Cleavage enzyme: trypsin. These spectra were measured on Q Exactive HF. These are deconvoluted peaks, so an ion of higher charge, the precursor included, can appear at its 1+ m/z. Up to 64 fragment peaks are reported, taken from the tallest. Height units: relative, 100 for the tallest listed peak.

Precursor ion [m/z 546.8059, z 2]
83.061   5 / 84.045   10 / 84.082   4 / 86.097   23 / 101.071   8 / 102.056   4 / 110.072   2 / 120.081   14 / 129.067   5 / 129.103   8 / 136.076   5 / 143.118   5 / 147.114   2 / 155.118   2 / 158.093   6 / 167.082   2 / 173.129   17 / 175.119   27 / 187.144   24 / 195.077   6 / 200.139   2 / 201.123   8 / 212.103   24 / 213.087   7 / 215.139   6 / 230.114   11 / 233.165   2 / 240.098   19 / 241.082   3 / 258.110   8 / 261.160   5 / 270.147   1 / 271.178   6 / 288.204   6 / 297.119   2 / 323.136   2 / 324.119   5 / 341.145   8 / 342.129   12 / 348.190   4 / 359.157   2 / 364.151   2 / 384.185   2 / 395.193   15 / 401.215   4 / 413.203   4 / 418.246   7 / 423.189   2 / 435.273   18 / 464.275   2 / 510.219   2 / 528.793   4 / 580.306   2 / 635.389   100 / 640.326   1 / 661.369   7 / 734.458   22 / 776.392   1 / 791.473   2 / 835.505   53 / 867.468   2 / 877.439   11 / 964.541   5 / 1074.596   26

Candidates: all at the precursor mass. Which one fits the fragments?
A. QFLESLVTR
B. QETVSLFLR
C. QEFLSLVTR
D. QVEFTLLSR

Result: B, QETVSLFLR. Matched b and y ions per candidate: 2 for A, 9 for B, 4 for C and 2 for D.

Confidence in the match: 99%
Labelled peaks: 175.119: y1 | 288.204: y2 | 435.273: y3 | 635.389: y5 | 734.458: y6 | 835.505: y7 | 964.541: y8 | 258.110: b2 | 359.157: b3 | 158.093: y1-NH3 | 271.178: y2-NH3 | 418.246: y3-NH3 | 240.098: b2-H2O | 241.082: b2-NH3 | 341.145: b3-H2O | 342.129: b3-NH3 | 640.326: b6-H2O | 101.071: a1 | 230.114: a2 | 173.129: internal-TV-CO | 201.123: internal-TV | 233.165: internal-LF-CO | 261.160: internal-LF | 348.190: internal-SLF | 84.045: immonium E-H2O | 86.097: immonium L/I | 102.056: immonium E | 120.081: immonium F